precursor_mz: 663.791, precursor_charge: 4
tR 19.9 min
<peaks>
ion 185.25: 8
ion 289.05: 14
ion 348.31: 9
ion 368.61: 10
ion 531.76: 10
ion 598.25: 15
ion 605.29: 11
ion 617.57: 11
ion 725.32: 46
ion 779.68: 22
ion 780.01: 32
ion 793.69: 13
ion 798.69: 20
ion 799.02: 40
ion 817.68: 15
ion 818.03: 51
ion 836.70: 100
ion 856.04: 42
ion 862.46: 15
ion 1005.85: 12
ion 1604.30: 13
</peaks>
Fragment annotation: 836.70 (y22+++), 725.32 (y18+++), 799.02 (y20+++ isotope), 779.68 (y19+++), 798.69 (y20+++), 817.68 (y21+++)
Sequences that fit:
1) SGGGGYSQNRWGNNNRDNNNSNNR, 60%
2) another sequence or form, 40%

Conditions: The sample is from Homo sapiens. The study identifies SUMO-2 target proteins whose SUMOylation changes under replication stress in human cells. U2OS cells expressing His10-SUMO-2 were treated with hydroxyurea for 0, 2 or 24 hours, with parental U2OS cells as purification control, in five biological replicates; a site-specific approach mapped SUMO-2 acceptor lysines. The digestion used trypsin. Fragmentation mode: HCD.